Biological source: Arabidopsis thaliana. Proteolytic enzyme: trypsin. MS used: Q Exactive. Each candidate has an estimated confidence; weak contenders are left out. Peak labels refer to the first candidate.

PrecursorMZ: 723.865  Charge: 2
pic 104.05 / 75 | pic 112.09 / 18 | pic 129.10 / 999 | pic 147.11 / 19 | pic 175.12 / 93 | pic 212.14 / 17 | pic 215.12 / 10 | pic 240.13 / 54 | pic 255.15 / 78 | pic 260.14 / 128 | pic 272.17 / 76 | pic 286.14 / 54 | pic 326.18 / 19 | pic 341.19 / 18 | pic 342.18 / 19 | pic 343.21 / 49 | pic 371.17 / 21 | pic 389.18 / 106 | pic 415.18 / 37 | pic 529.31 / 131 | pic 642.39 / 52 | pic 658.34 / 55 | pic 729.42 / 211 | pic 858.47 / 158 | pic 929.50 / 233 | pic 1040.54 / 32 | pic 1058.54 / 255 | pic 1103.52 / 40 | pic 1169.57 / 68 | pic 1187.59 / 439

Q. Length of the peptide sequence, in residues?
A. 13 residues.

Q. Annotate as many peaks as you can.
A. 175.12 is y1 +R | 272.17 is y2 +P | 343.21 is y3 +A | 529.31 is y5 +SV | 642.39 is y6 +I | 729.42 is y7 +S | 858.47 is y8 +E | 929.50 is y9 +A | 1058.54 is y10 +E | 1187.59 is y11 +E | 658.34 is y12++ +K | 260.14 is b2 +MK | 389.18 is b3 +E | 255.15 is y2-NH3 | 326.18 is y3-NH3 | 1040.54 is y10-H2O | 1169.57 is y11-H2O | 371.17 is b3-H2O | 104.05 is immonium M | 112.09 is immonium R-NH3

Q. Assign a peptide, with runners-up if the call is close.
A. MKEEAESISVAPR
ID confidence: 99%

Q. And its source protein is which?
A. Rab-GAP TBC domain-containing protein (C24_LOCUS440, A0A5S9SKZ1), residues 36 to 48; number of other genes with the same peptide: 5.

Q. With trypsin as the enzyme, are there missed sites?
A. Missed sites: 1, after K2.

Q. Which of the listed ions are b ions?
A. b2 and b3.